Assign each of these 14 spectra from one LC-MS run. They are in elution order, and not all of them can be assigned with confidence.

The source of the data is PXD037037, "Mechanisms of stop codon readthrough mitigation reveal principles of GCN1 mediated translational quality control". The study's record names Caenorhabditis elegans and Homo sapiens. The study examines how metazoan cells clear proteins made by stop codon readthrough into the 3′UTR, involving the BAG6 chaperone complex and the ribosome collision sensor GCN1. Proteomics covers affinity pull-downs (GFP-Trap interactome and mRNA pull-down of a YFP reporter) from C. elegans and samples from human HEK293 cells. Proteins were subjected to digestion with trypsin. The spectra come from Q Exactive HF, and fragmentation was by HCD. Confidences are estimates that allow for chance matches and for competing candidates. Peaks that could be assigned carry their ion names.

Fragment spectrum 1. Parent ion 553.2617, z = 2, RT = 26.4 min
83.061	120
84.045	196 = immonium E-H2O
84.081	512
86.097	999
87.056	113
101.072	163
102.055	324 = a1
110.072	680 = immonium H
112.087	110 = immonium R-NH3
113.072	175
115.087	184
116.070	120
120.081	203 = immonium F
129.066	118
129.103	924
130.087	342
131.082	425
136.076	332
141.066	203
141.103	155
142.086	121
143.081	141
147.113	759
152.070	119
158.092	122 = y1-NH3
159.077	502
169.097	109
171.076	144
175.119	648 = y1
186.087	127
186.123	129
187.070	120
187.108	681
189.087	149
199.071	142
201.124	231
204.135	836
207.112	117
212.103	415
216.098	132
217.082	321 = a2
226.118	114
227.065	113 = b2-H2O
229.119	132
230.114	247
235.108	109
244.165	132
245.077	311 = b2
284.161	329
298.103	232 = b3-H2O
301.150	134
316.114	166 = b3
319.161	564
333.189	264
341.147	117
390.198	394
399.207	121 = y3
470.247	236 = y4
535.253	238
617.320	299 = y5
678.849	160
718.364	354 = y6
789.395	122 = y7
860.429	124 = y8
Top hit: EDAATFASHR at M+1, probability 0.99

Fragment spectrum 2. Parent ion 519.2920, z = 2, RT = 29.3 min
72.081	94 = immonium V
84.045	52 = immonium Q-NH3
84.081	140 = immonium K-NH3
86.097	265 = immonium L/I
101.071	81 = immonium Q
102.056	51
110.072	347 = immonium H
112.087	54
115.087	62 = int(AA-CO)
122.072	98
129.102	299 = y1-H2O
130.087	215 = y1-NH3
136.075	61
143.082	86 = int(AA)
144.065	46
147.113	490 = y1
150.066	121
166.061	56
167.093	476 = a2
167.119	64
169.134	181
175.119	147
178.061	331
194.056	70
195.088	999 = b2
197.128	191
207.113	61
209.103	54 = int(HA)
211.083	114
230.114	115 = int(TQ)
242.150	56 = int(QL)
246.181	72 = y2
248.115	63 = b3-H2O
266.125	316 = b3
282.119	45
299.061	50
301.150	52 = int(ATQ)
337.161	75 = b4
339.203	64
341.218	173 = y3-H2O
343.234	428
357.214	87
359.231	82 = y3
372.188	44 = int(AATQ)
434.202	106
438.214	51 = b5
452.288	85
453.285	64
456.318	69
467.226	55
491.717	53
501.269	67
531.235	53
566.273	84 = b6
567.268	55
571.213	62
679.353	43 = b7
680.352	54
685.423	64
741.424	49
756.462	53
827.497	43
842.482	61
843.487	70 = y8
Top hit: GHAATQLP[Oxidation]VK, probability 0.85

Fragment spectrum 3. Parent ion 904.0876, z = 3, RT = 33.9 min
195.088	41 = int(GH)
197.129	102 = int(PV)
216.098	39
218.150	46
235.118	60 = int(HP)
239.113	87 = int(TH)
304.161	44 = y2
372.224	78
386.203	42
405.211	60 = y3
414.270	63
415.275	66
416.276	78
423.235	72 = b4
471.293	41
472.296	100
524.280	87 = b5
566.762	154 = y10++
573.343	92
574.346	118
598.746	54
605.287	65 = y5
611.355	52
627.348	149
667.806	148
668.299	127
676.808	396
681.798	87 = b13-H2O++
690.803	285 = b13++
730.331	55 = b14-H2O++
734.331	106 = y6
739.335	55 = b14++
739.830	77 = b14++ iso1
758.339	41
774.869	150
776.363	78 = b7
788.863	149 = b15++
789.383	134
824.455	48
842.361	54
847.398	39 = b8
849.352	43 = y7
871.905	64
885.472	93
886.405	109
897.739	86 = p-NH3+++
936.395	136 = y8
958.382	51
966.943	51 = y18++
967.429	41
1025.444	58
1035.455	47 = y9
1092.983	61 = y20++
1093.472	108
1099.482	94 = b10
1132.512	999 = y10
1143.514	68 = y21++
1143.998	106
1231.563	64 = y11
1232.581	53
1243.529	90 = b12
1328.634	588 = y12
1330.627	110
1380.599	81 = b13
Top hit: ALTHTHDAHDSGHPVPVSDEAETER at M+2, probability 0.99

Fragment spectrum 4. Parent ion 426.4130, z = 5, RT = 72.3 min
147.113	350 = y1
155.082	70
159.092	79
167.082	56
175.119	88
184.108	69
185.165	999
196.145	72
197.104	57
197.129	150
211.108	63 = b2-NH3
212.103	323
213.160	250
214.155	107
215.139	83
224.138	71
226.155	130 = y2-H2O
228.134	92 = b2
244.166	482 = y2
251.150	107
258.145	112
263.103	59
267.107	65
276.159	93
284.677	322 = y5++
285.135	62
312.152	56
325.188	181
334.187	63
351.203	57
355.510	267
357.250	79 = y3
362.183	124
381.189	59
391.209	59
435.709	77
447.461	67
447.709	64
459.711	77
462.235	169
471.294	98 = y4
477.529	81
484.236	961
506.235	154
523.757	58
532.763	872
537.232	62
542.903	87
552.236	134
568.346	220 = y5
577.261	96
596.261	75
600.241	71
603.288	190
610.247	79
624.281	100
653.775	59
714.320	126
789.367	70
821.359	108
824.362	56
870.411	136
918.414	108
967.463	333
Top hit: VQLHFDAEHEESHPNLPK at M+1, probability 0.90

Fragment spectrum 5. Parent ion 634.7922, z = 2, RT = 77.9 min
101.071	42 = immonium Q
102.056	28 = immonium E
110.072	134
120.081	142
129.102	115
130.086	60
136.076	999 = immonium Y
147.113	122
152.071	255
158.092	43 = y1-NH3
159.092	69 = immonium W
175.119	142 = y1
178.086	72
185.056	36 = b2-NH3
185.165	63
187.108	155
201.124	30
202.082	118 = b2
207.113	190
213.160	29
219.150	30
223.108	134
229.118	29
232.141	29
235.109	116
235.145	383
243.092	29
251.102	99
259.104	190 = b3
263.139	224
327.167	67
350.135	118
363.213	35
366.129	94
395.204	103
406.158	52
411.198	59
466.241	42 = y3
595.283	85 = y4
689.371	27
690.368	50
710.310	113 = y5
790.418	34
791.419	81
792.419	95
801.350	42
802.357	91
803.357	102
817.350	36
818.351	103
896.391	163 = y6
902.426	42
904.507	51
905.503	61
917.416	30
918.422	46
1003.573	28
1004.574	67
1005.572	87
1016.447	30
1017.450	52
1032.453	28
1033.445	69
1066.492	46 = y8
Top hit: SNGLWDEYQR at M+1, probability 0.99

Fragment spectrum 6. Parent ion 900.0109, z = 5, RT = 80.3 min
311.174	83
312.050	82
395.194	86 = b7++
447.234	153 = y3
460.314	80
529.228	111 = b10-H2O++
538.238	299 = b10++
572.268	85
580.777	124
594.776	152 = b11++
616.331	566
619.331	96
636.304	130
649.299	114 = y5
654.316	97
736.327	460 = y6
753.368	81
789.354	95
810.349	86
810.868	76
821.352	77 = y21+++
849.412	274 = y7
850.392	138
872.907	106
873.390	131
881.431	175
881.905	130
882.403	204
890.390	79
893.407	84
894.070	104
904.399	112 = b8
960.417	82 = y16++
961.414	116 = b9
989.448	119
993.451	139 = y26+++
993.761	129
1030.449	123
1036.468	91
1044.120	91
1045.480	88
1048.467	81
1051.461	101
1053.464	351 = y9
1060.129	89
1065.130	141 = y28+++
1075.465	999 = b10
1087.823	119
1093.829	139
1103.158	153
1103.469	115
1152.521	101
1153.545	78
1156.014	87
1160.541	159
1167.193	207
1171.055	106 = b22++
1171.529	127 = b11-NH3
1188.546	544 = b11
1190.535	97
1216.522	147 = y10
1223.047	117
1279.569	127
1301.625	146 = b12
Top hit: TTTVRDDDGNIISQSQTISHGNPHETDTEQYGM[Oxidation]ISSDHYK at M+2, probability 0.90

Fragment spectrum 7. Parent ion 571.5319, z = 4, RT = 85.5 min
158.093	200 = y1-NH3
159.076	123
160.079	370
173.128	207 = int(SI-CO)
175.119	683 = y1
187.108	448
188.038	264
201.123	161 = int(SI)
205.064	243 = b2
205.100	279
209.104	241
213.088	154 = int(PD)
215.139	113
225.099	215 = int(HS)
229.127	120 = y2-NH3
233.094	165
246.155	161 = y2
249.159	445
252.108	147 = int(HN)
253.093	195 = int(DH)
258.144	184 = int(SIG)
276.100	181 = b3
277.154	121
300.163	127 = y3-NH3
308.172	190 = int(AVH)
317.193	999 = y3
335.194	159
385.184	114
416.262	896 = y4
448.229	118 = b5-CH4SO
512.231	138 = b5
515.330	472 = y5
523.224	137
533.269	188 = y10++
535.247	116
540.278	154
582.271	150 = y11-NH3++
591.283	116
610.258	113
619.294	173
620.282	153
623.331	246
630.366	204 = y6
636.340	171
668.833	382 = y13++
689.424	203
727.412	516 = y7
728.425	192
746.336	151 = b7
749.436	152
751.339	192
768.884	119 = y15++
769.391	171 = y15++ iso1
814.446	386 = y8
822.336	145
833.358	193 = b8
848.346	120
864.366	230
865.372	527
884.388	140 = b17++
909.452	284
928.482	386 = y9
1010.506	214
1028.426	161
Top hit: GM[Oxidation]AVHSFSIGVDHNSPDVVAAR at M+1, probability 0.99

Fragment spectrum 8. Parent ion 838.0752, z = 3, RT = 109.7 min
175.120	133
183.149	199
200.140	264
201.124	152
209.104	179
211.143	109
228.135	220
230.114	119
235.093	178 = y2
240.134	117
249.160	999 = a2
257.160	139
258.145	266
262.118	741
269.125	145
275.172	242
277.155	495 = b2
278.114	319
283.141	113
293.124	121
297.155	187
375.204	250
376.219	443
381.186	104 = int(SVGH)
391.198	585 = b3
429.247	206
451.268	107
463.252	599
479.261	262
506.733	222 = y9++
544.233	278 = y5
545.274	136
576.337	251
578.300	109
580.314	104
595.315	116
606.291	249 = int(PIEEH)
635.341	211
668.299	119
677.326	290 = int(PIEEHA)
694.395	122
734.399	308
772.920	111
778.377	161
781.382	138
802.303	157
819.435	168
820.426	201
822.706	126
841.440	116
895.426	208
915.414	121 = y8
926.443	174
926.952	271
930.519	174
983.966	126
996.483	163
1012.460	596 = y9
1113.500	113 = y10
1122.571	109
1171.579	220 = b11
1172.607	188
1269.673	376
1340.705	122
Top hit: IYNISVGHATDLNTPIEEHATSE at M+1, probability 0.90

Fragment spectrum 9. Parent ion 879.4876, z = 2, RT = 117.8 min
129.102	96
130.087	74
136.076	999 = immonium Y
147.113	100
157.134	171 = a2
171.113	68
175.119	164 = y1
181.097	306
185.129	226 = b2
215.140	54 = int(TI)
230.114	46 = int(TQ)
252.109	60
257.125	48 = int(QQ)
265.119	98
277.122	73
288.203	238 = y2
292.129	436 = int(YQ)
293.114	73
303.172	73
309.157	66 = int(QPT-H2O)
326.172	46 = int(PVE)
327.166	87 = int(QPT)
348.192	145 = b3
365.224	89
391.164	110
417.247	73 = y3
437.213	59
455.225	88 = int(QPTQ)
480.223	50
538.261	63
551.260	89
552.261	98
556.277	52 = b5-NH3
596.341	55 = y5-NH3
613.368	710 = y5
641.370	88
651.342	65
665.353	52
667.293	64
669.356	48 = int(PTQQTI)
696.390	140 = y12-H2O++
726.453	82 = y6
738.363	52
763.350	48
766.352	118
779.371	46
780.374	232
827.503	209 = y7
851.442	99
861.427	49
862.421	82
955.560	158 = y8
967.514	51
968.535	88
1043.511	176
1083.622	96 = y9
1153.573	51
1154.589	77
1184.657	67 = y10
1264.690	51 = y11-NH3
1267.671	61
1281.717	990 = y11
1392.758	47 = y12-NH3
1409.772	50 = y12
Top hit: ALYQPTQQTIPVEIR at M+1, probability 0.99

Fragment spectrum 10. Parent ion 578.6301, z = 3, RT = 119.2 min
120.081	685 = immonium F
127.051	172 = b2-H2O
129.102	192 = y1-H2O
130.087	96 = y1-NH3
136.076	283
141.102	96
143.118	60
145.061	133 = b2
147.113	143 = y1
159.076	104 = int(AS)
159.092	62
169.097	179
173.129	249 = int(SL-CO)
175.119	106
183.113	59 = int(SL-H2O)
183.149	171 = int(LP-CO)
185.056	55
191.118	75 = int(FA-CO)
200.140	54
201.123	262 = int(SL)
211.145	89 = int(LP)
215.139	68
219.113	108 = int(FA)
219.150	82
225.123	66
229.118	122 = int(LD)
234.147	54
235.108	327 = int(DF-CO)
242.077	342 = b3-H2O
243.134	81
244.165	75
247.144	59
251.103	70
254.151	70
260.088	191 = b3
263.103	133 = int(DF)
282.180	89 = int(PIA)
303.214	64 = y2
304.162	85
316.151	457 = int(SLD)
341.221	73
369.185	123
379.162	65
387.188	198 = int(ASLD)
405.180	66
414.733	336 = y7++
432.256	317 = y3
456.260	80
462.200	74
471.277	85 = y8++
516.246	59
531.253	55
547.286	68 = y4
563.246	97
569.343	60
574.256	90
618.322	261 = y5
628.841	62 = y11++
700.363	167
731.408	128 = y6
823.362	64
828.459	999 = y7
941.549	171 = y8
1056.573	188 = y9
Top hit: GSDFASLDLPIADERK, probability 0.99

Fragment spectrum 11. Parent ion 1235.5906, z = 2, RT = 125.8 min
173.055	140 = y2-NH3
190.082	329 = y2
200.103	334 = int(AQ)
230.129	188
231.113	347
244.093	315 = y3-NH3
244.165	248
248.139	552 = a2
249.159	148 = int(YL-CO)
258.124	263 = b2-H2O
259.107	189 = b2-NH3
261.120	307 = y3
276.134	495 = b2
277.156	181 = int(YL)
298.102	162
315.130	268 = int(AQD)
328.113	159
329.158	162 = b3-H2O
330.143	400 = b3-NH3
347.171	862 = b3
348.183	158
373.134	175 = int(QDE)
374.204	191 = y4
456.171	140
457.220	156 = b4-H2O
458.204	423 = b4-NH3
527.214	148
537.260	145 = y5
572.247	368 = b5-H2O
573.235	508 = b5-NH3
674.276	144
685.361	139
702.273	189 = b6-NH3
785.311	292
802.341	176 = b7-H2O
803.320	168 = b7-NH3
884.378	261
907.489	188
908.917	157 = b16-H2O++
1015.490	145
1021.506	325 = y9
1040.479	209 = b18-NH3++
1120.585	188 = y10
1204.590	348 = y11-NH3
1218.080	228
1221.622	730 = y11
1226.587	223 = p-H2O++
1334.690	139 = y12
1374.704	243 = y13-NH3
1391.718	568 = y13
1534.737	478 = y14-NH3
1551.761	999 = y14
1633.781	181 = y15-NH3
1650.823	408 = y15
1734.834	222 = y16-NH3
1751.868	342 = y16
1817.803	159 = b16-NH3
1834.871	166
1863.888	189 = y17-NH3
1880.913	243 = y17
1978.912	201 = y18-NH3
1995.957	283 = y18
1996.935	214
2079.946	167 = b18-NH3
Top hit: QFAQDETVC[Carbamidomethyl]GITVNRDVYLAGN, probability 0.99

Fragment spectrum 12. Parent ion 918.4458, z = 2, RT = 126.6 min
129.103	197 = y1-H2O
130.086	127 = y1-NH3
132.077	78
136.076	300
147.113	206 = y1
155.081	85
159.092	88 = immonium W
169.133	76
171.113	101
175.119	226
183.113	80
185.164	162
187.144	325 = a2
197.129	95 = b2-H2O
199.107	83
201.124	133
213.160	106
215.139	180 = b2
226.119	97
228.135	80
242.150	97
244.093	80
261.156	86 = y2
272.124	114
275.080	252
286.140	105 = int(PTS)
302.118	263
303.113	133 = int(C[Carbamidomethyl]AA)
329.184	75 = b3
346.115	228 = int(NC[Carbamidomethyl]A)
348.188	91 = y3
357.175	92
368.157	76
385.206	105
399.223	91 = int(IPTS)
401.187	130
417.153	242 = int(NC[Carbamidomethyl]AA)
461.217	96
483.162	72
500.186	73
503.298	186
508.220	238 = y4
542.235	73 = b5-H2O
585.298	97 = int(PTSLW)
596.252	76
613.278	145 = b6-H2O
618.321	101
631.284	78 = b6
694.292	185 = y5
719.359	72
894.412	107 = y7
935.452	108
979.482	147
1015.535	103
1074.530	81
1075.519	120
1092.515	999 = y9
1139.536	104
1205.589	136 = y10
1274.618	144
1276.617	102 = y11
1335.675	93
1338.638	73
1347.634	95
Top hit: TINC[Carbamidomethyl]AAIPTSLWC[Carbamidomethyl]SNK, probability 0.99

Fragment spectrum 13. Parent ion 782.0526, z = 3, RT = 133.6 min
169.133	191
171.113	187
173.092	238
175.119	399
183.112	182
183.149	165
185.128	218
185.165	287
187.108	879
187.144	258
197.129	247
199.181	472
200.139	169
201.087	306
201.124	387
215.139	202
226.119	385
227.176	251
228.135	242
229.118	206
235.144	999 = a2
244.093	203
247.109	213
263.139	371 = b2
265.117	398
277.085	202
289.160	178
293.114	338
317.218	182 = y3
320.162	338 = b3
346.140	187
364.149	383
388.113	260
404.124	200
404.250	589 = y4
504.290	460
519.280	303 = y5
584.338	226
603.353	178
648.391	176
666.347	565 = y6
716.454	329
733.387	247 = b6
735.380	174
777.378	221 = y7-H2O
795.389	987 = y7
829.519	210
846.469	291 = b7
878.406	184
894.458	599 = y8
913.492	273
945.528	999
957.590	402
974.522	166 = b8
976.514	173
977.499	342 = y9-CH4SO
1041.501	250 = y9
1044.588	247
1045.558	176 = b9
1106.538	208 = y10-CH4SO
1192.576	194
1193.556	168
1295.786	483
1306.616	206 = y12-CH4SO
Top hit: VYGLK[Carboxymethyl]NIQAEEM[Oxidation]VEFDSGIK, probability 0.70

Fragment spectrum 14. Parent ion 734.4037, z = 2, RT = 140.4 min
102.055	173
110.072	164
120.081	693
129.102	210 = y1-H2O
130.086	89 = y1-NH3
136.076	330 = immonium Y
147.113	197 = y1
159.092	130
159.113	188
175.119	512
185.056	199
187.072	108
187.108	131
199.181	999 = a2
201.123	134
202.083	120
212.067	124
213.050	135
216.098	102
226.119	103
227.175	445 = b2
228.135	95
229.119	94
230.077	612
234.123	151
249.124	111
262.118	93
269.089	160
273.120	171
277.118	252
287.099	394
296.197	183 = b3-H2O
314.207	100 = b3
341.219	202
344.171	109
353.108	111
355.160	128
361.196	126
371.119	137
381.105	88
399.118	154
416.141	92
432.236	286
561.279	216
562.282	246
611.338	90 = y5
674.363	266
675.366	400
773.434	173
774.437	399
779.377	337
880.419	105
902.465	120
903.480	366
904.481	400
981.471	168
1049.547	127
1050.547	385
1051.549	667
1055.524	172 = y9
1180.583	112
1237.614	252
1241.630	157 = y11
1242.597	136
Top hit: LLSVTDDITSLYK, probability 0.75